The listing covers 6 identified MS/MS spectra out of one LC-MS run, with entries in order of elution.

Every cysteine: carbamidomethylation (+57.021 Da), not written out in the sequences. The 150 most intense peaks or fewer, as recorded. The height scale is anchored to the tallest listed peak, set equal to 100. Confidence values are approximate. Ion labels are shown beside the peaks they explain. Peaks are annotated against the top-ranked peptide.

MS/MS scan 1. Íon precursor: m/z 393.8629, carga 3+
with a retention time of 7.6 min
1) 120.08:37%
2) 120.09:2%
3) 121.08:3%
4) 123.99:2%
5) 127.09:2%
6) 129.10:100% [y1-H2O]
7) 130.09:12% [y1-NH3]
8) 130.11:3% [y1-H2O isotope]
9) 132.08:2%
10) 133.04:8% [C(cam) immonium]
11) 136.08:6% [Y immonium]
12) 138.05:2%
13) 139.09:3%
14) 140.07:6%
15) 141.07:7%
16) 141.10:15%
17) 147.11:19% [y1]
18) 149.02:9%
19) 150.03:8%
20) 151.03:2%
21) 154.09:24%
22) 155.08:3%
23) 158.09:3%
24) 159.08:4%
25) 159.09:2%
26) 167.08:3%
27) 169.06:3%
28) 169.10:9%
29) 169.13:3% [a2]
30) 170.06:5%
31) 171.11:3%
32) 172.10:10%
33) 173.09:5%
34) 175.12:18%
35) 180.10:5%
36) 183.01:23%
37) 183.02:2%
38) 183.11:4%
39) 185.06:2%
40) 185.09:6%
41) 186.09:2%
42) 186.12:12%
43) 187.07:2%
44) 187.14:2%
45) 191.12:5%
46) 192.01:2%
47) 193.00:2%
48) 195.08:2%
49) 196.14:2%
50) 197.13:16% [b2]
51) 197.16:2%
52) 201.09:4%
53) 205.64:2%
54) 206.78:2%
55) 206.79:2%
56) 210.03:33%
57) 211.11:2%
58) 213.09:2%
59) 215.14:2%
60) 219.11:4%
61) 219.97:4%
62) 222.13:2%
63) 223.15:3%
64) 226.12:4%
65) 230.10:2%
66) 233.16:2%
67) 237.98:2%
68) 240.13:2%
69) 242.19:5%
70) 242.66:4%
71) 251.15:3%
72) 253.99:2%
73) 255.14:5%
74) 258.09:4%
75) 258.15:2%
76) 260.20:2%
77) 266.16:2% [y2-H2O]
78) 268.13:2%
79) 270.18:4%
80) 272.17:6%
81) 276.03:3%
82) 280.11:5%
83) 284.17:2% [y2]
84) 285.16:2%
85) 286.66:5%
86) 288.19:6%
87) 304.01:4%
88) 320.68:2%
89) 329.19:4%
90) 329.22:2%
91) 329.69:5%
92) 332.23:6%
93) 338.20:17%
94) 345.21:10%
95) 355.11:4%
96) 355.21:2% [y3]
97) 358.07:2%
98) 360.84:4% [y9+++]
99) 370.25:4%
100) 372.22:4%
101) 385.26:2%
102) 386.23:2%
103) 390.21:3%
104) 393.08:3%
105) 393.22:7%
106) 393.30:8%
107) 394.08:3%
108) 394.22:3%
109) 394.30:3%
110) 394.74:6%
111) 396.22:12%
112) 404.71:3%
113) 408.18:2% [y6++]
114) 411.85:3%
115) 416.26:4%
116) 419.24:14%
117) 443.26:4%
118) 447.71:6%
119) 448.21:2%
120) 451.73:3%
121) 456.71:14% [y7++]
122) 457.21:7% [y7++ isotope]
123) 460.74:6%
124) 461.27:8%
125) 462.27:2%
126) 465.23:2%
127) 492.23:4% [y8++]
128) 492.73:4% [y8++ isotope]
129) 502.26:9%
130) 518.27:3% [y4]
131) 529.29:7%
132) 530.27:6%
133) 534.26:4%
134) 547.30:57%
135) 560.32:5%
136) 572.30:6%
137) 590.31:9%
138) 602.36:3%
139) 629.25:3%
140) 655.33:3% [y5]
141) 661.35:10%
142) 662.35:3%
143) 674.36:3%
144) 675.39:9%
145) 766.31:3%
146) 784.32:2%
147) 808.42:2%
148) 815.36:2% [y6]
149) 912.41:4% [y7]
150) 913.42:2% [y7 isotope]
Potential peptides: {"VPAPCHYAHK": "90%"}
Modified residues: only the fixed ones
Cleavages seen: 9 of 9
Neutral mass: 1178.567 Da

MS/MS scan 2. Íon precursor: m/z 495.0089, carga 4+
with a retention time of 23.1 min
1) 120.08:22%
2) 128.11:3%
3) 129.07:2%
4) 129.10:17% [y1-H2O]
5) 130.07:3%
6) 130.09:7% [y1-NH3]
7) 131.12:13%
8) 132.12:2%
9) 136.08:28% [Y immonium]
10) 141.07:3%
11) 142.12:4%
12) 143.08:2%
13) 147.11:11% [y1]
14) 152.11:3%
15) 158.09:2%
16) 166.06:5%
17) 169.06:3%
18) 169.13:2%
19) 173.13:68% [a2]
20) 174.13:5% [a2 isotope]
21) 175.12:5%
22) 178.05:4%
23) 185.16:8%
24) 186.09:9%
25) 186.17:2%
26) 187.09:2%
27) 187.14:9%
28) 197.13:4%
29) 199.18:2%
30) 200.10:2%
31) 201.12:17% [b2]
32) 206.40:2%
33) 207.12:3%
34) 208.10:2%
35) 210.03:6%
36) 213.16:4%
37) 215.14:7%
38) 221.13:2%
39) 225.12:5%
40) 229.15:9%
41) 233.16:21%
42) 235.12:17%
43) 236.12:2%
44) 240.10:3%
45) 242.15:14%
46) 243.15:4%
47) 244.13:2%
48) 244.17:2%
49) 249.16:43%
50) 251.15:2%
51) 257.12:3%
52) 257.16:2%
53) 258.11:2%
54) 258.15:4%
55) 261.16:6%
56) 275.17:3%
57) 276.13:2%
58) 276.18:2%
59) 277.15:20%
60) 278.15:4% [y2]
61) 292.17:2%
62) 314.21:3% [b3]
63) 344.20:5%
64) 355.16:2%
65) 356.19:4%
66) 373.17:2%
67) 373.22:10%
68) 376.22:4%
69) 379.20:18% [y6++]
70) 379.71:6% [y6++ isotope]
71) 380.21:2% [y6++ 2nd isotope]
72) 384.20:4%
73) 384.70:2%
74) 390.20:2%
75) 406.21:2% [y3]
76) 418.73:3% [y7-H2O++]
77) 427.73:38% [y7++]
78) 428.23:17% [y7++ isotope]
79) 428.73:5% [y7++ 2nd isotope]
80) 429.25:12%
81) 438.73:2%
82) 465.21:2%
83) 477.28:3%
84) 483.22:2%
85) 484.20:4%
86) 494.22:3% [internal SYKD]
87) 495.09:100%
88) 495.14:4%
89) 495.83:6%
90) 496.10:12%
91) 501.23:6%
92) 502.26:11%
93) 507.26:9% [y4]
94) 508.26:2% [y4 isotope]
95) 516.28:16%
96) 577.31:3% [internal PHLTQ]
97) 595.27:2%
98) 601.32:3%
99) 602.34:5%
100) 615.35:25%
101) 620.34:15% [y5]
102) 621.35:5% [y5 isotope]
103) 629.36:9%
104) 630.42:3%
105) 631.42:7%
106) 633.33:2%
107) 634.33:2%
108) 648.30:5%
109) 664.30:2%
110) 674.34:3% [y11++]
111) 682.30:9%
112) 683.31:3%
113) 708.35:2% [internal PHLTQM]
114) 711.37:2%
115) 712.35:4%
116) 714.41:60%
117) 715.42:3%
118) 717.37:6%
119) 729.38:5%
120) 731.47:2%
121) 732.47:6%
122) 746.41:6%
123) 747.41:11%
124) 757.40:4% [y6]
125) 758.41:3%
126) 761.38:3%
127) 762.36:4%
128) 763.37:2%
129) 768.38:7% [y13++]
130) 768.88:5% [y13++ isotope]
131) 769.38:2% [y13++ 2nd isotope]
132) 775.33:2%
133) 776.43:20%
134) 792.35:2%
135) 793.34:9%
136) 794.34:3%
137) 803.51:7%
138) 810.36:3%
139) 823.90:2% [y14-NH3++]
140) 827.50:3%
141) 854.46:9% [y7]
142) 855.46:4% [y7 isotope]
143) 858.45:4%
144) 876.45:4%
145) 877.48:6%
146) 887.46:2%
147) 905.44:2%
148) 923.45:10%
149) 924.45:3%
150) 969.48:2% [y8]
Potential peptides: {"SLLQSTSYKDPHLTQMK": "99%"}
Modified residues: none
Cleavages seen: 12 of 16
Neutral mass: 1976.006 Da

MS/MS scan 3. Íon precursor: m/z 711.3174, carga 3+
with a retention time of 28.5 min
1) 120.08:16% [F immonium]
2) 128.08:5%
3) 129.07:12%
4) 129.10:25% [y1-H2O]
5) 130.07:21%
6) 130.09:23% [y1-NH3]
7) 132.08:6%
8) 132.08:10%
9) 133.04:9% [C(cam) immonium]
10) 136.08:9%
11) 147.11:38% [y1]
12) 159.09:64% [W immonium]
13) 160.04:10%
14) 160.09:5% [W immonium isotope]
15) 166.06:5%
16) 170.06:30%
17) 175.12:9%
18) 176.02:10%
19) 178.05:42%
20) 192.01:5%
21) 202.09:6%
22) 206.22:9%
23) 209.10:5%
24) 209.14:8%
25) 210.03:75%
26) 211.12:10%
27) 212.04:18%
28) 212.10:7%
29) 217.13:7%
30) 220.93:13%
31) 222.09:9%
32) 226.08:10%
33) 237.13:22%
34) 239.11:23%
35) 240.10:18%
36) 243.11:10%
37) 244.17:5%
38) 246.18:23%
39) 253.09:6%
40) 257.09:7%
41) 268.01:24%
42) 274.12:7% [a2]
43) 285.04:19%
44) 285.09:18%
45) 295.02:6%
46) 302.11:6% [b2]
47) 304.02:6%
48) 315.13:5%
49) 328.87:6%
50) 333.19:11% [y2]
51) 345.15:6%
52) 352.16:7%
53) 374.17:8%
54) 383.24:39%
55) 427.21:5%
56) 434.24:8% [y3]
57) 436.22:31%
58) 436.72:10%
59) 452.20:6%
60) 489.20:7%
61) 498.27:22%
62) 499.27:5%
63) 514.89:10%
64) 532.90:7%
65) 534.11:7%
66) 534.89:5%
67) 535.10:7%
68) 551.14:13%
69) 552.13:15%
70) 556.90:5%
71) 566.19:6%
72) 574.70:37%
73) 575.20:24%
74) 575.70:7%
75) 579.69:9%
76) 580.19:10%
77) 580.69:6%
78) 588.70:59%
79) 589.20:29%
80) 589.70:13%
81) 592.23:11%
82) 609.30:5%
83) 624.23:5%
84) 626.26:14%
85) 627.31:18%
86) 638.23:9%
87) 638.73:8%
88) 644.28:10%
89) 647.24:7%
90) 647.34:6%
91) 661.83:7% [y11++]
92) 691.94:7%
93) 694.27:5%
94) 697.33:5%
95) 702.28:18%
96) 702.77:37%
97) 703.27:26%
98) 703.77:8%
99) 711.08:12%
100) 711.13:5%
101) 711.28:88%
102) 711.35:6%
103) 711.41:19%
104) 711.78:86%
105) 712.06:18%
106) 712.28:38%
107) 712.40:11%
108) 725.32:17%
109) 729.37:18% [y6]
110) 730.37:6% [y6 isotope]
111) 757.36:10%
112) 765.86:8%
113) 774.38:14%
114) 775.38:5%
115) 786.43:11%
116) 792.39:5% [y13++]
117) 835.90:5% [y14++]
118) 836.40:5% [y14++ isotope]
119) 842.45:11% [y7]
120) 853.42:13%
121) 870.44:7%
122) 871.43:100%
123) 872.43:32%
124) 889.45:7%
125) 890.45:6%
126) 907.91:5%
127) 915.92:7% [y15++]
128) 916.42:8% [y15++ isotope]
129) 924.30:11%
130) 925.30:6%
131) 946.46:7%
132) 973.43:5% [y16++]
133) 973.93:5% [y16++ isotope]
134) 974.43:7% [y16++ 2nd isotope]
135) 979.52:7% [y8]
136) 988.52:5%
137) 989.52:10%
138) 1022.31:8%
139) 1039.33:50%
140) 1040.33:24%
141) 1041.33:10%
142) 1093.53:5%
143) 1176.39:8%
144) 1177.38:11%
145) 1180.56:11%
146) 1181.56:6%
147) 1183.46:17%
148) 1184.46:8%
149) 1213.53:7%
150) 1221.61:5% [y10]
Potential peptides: {"WDCSNFTNQHLGTHTWK": "90%"}
Modified residues: only the fixed ones
Cleavages seen: 12 of 16
Neutral mass: 2130.930 Da

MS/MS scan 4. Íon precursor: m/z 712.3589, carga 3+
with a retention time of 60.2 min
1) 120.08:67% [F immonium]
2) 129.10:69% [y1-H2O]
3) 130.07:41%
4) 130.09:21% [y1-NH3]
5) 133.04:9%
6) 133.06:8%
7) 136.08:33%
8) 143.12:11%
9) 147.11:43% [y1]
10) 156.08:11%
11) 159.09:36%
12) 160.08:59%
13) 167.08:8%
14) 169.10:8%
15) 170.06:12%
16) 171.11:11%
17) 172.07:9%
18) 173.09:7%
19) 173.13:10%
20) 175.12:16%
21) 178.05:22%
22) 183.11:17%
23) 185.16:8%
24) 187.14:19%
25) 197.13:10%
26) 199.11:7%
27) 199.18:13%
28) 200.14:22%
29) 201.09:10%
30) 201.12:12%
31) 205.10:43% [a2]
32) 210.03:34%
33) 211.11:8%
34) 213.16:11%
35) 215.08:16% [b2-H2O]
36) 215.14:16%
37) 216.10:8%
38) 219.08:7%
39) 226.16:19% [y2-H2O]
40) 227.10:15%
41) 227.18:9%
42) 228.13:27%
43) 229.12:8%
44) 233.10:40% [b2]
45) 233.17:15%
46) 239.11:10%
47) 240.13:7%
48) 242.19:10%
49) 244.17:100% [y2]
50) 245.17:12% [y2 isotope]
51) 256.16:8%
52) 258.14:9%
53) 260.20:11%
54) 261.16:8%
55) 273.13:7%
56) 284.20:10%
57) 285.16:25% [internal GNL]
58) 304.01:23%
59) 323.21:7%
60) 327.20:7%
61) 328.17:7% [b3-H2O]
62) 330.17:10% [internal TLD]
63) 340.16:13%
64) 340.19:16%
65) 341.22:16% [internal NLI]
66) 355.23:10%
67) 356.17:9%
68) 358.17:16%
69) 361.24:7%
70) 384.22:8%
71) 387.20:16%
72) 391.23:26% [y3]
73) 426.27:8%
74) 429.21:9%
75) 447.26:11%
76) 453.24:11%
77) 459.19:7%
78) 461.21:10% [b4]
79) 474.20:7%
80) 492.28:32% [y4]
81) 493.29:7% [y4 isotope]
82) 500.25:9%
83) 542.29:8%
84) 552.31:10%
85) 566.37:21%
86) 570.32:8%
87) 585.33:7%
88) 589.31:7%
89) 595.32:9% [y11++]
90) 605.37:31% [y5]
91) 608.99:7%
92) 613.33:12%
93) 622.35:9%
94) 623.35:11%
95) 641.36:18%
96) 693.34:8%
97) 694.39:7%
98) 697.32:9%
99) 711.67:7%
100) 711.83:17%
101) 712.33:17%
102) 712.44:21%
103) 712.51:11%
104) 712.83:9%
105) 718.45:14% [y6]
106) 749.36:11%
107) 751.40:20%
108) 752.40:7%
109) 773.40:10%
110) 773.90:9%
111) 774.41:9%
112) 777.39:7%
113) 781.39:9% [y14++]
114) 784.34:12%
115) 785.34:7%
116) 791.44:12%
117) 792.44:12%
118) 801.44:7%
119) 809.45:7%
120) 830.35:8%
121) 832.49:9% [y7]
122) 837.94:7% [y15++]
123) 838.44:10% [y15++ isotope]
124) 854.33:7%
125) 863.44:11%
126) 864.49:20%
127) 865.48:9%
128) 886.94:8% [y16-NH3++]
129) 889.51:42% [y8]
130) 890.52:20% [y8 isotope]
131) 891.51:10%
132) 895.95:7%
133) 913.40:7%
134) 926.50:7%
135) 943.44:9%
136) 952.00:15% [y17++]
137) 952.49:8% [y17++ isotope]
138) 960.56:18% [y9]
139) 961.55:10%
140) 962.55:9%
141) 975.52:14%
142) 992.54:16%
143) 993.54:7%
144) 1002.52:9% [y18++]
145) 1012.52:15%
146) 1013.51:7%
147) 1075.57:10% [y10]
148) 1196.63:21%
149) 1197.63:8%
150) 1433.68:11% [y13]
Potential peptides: {"MTLDLKDENDAGNLITFPK": "99%"}
Modified residues: none
Cleavages seen: 16 of 18
Neutral mass: 2134.055 Da

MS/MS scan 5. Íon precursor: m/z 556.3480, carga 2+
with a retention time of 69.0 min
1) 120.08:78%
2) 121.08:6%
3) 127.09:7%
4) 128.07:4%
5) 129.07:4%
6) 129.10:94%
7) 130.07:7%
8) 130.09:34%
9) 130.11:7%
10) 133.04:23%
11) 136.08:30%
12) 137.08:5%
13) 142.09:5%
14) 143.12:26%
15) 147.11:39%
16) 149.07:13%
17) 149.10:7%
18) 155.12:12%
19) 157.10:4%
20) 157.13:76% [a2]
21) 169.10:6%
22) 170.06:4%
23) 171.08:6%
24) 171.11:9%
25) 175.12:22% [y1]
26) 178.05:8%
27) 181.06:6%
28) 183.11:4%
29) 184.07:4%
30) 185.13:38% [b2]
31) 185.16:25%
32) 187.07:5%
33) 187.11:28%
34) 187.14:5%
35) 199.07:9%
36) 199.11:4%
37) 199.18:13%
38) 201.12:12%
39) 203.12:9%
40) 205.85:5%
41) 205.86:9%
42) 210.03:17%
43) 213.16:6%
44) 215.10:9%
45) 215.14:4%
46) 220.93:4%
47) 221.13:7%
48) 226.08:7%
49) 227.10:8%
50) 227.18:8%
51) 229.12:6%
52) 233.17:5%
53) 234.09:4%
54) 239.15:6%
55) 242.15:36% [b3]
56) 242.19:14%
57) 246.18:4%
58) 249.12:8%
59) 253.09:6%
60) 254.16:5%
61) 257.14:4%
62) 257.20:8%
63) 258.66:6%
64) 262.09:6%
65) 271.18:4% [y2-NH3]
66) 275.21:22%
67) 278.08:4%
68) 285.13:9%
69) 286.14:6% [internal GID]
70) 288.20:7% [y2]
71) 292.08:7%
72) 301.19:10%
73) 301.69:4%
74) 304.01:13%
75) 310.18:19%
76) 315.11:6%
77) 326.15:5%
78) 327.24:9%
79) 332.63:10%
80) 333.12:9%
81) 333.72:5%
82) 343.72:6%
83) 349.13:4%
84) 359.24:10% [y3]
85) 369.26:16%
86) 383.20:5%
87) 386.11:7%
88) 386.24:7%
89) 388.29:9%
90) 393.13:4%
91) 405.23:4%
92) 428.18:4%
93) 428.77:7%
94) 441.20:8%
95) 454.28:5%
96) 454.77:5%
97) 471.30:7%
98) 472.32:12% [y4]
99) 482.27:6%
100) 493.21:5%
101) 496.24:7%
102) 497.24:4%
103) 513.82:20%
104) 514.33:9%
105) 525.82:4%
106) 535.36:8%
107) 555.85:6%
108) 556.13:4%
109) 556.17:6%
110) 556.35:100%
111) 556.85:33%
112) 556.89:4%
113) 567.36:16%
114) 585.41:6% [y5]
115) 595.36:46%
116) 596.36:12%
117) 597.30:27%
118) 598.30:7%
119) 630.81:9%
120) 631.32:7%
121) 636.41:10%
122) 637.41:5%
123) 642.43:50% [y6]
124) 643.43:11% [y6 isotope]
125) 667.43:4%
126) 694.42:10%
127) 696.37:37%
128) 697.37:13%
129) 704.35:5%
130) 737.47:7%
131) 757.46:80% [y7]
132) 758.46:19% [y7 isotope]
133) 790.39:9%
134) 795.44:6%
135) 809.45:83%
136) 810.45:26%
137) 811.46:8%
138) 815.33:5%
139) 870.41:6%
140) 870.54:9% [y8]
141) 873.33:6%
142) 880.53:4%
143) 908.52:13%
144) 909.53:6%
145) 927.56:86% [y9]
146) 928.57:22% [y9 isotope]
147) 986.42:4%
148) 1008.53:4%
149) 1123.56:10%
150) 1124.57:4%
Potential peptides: {"ALGIDGLLALR": "99%"}
Modified residues: none
Cleavages seen: 9 of 10
Neutral mass: 1110.681 Da
Likely also present: LVRPEVDVMCTAFHDNEETFLKK (5+, m/z 556.48): y1 = 147.11, b2 = 213.16, y2 = 275.21, b3 = 369.26, y3 = 388.29, y4 = 535.36, b5 = 595.36, y5 = 636.41, b6 = 694.42, b7 = 809.45, b8 = 908.52, y9 = 1123.56

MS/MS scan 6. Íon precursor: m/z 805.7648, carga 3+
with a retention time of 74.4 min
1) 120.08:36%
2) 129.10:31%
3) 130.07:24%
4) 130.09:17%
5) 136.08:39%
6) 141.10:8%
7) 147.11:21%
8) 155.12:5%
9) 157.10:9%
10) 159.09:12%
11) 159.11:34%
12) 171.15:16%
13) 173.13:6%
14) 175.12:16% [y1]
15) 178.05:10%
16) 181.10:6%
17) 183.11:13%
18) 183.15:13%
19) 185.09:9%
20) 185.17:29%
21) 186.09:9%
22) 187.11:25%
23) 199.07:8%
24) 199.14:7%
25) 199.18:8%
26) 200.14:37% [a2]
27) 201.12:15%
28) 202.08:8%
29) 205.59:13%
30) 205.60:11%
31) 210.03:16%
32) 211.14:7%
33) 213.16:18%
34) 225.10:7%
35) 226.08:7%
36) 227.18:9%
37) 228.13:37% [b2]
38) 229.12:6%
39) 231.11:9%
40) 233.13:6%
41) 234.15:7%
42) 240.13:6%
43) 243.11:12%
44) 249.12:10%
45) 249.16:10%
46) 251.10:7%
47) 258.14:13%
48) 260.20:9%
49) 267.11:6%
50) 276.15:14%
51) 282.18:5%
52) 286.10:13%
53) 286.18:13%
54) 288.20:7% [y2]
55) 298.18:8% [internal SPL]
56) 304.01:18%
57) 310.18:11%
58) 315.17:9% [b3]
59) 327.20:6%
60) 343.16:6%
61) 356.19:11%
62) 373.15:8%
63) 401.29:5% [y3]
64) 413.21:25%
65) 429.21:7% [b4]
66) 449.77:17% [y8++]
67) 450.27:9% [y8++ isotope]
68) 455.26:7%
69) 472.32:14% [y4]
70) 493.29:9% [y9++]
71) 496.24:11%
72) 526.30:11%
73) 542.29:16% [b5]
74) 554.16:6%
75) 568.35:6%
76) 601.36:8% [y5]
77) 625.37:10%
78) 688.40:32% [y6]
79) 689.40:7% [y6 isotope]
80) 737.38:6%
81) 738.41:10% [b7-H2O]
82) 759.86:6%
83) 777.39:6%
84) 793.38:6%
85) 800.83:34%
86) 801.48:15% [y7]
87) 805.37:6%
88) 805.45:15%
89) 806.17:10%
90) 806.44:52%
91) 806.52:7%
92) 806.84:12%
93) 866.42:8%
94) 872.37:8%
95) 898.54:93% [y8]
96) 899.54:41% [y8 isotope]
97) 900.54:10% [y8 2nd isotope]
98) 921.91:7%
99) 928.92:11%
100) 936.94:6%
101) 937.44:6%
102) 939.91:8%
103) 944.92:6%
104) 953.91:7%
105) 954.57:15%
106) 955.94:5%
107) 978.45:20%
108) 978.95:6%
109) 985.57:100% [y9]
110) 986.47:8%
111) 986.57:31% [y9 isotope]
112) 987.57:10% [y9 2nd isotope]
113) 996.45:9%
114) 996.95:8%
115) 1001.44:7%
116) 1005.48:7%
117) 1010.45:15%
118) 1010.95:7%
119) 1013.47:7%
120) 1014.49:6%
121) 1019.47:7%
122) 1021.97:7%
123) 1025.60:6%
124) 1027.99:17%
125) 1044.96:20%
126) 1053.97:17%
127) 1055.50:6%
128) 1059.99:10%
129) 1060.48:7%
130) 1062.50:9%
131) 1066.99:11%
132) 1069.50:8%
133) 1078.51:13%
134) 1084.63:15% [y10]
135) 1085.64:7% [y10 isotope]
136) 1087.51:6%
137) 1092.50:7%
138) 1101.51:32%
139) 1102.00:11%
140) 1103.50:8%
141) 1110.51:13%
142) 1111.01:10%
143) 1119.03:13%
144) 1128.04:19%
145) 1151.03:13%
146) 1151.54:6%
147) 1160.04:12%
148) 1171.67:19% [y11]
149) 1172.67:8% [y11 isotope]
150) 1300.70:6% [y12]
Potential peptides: {"NLSNLTINASSESVSPLSEALLR": "99%"}
Modified residues: none
Cleavages seen: 16 of 22
Neutral mass: 2414.273 Da

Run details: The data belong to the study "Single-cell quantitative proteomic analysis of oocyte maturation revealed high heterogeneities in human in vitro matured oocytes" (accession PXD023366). The sample was obtained from Homo sapiens. Single oocytes lysed in RapiGest, reduced with DTT, alkylated with iodoacetamide, digested with trypsin, desalted on StageTips; label-free LC-MS/MS on a Q Exactive HF. Sample details: material: oocyte (single cell); time: metaphase II; treatment: in vivo maturation. Digested with trypsin. Instrument: Q Exactive HF; fragmentation: HCD.